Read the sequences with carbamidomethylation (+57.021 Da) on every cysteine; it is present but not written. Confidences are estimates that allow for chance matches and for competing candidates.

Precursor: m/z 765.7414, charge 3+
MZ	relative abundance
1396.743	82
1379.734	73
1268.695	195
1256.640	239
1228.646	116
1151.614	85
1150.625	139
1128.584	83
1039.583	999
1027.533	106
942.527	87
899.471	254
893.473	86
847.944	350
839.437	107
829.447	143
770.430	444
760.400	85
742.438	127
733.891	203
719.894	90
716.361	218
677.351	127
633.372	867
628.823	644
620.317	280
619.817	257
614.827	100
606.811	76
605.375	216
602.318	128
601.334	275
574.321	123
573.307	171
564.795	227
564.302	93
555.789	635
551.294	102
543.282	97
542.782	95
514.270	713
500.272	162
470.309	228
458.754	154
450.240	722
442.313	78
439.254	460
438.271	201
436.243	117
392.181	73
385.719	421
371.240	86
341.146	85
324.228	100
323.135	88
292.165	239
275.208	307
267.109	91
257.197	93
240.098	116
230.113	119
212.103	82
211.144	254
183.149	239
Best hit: RLTVYHEQTQPLIDYYKK
Conf.: near certain, 99%
Close rivals: -
Precursor error: -1.5 ppm; Matched intensity: 85%; Backbone bonds with an ion: 14 of 17; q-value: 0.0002; Source protein: Adenylate kinase (adk, C7GCY3); Residues: 171-188; Species: Roseburia intestinalis
Matched peaks: 183.149 -> internal PL-CO, 211.144 -> internal PL, 212.103 -> internal QT-H2O, 230.113 -> internal QT, 257.197 -> y(2)-H2O, 267.109 -> internal HE, 275.208 -> y(2), 292.165 -> internal YK, 324.228 -> internal PLI, 371.240 -> b(3), 385.719 -> b(6) 2+, 392.181 -> internal IDY, 438.271 -> y(3), 439.254 -> internal PLID, 442.313 -> a(4), 450.240 -> b(7) 2+, 470.309 -> b(4), 514.270 -> b(8) 2+, 555.789 -> b(9)-H2O 2+, 564.795 -> b(9) 2+, 601.334 -> y(4), 602.318 -> internal PLIDY, 605.375 -> a(5), 619.817 -> b(10)-H2O 2+, 620.317 -> b(10)-H2O 2+ isotope, 628.823 -> b(10) 2+, 633.372 -> b(5), 677.351 -> b(11) 2+, 716.361 -> y(5), 733.891 -> b(12) 2+, 742.438 -> a(6), 770.430 -> b(6), 829.447 -> y(6), 839.437 -> b(14)-NH3 2+, 847.944 -> b(14) 2+, 899.471 -> b(7), 942.527 -> y(7), 1027.533 -> b(8), 1039.583 -> y(8), 1128.584 -> b(9), 1228.646 -> a(10), 1256.640 -> b(10), 1268.695 -> y(10), 1396.743 -> y(11)

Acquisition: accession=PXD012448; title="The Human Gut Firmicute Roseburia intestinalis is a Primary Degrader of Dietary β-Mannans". Source species: Roseburia intestinalis L1-82. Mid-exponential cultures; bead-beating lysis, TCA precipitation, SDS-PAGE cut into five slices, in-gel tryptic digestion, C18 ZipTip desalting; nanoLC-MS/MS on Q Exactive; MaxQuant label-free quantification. The sample: strain: L1-82; genome: PRJNA30005; medium: YCFA with 0.5% acetylated galactoglucomannan; time: mid-exponential phase. Proteins were digested with trypsin. Note that the data were acquired on Q Exactive with HCD fragmentation.